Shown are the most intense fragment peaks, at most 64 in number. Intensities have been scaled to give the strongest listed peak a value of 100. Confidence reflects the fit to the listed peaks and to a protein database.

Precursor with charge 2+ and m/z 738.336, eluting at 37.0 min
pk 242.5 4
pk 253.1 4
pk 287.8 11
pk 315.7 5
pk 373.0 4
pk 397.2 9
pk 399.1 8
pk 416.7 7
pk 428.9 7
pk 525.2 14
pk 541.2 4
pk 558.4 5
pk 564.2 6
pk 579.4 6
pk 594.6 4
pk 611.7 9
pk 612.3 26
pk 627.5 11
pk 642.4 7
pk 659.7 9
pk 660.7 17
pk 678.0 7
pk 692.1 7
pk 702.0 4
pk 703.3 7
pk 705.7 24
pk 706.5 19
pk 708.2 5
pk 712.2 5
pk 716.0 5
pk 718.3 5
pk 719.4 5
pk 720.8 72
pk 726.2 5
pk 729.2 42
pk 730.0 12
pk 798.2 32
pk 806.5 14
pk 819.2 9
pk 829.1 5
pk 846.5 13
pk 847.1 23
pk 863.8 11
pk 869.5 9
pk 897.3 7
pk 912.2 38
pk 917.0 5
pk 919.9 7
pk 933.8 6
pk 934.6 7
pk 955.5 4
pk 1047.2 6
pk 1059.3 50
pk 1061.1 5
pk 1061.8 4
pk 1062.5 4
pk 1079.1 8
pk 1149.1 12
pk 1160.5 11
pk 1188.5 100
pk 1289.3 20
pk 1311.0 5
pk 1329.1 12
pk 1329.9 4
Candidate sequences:
1) WTEFNWSQSYK, high
Formula: C70H90N16O20; Calculated monoisotopic mass: 1474.6517 Da; Explained intensity: 48%; Protein match: Glucose-6-phosphate 1-dehydrogenase (zwf, A0A2T5ILC9); Location: 490-500; Precursor neutral mass: 1474.657 Da; Order taken from the database: S9-K11
Explained peaks:
* 287.8 = b2
* 397.2 = y3
* 399.1 = b3-H2O
* 525.2 = y4
* 564.2 = b4
* 612.3 = y5
* 678.0 = b5
* 729.2 = precursor-H2O++
* 798.2 = y6
* 847.1 = b6-NH3
* 912.2 = y7
* 1059.3 = y8
* 1061.1 = b8-H2O
* 1079.1 = b8
* 1188.5 = y9
* 1289.3 = y10

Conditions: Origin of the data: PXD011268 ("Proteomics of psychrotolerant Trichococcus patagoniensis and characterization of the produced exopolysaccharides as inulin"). The material is from Trichococcus patagoniensis. Sample conditions: strain: DSM 18806T; material: cells; treatment: growth at 30 °C; extract: French press lysate, in-gel tryptic digest; fraction: gel slice b. The proteins underwent trypsin digestion. Fragmentation: CID; instrument: LTQ Orbitrap. MS2 resolution: low (0.5 m/z tolerance).